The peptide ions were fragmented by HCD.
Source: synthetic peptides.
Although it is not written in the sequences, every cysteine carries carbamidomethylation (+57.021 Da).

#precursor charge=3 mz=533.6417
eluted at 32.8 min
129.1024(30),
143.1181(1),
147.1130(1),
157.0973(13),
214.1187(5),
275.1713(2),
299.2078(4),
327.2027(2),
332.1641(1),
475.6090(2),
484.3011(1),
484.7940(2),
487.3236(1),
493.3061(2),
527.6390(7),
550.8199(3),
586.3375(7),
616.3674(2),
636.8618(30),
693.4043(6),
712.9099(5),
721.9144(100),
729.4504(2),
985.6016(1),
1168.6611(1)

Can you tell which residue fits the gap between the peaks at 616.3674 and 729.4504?
The gap amounts to 113.0830; the matching residue is leucine or isoleucine (L/I) at residue mass 113.0841.

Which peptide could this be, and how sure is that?
#1 GVGLTADQKLELVQK | 99%

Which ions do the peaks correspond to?
129.1024 [a2] | 147.1130 [y1] | 157.0973 [b2] | 214.1187 [b3] | 275.1713 [y2] | 299.2078 [a4] | 327.2027 [b4] | 484.3011 [y8-H2O^2+] | 484.7940 [y8-NH3^2+] | 487.3236 [y4] | 493.3061 [y8^2+] | 527.6390 [p-H2O^3+] | 550.8199 [y9^2+] | 586.3375 [y10^2+] | 616.3674 [y5] | 636.8618 [y11^2+] | 693.4043 [y12^2+] | 712.9099 [y13-H2O^2+] | 721.9144 [y13^2+] | 729.4504 [y6] | 985.6016 [y8]

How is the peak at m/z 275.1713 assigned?
The peak at m/z 275.1713 belongs to y2, i.e. the last 2 residues (QK), charge 1+.

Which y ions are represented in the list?
y1, y2, y4, y5, y6, y8, y9, y10, y11, y12 and y13.

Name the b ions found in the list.
b2, b3 and b4.